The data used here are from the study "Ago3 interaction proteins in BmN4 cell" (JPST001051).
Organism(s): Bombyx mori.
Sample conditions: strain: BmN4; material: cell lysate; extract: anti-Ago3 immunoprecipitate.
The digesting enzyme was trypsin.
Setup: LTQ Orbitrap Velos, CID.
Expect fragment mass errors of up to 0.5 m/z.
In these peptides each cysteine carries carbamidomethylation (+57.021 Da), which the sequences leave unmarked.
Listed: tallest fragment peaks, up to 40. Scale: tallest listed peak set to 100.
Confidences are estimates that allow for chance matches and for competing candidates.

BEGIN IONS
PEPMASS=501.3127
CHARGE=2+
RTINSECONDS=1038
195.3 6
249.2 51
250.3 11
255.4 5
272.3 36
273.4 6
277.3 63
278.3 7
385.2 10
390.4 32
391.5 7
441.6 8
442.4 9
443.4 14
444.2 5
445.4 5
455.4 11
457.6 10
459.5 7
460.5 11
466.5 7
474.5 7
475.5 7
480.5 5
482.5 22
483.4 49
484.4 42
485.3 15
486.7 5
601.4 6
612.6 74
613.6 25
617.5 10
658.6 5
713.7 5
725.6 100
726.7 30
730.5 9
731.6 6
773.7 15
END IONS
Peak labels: 272.3 -> y2, 612.6 -> y5, 725.6 -> y6, 277.3 -> b2, 390.4 -> b3, 617.5 -> b5, 730.5 -> b6, 255.4 -> y2-NH3, 249.2 -> a2, 475.5 -> a4, 391.5 -> b3 M+1, 613.6 -> y5 M+1, 726.7 -> y6 M+1
Ranking:
* LYIINIPR | 0.99
Mods: none